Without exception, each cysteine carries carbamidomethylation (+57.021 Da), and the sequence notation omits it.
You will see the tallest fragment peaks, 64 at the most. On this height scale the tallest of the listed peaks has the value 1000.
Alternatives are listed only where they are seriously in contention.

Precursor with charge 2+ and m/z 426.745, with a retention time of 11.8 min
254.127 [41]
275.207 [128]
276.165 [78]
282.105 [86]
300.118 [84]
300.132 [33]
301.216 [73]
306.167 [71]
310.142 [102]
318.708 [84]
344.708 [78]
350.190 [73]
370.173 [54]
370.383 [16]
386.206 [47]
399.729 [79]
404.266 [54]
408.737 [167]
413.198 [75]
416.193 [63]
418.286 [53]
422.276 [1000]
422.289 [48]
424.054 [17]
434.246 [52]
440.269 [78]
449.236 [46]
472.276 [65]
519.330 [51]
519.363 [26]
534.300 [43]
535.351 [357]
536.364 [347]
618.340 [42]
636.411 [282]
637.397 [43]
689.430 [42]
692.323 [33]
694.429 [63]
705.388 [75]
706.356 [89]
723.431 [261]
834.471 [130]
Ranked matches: {"ESTIFKK": "99%"}
Molecular formula: C39H65N9O12
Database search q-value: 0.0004
Peak labels: 275.21 = y2, 300.12 = b3-H2O, 318.71 = y5(2+), 404.27 = y3-H2O, 413.20 = b4-H2O, 422.28 = y3, 449.24 = int(STIF), 535.35 = y4, 636.41 = y5, 723.43 = y6

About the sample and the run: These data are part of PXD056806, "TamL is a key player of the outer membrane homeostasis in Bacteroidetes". Sample species: Flavobacterium johnsoniae. The sample: medium: CYE medium. enzyme=trypsin. Instrument: timsTOF Pro.